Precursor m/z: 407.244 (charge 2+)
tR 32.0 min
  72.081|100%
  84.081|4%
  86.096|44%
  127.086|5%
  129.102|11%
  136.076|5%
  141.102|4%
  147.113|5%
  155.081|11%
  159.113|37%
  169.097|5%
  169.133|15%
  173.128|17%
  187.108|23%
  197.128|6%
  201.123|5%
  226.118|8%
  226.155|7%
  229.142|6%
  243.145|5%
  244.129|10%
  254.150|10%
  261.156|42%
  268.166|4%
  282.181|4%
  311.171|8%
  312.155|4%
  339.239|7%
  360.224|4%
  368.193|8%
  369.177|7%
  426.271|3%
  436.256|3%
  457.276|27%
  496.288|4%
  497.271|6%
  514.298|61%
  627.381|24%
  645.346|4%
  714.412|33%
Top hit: VSLGPVNK (confident)
Mods: none
Elemental formula: C36H64N10O11
Monoisotopic mass: 812.4756 Da
Bond coverage: 7 of 7
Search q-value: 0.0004
Precursor neutral mass: 812.473 Da
Order not fixed by the main ion series: none
Assignments:
m/z 147.113: y1
m/z 261.156: y2
m/z 360.224: y3
m/z 457.276: y4
m/z 229.142: y4²⁺
m/z 514.298: y5
m/z 627.381: y6
m/z 714.412: y7
m/z 187.108: b2
m/z 129.102: y1-H2O
m/z 243.145: y2-H2O
m/z 244.129: y2-NH3
m/z 497.271: y5-NH3
m/z 169.097: b2-H2O
m/z 282.181: b3-H2O
m/z 436.256: b5-H2O
m/z 159.113: a2
m/z 127.086: internal GP-CO
m/z 155.081: internal GP
m/z 169.133: internal PV-CO
m/z 173.128: internal SL-CO
m/z 197.128: internal PV
m/z 201.123: internal SL
m/z 254.150: internal GPV
m/z 268.166: internal LGP
m/z 311.171: internal PVN
m/z 368.193: internal GPVN
m/z 72.081: immonium V
m/z 84.081: immonium K-NH3
m/z 86.096: immonium L/I

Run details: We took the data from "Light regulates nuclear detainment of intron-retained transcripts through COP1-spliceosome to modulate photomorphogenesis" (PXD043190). Sample source (organism): Arabidopsis thaliana. Sample conditions: genotype: DCS2 overexpression (YFP tag); treatment: immunoprecipitation bait DCS2 (YFP tag). Digestion of the proteins employed trypsin. MS instrument: Orbitrap Fusion | fragmentation: HCD.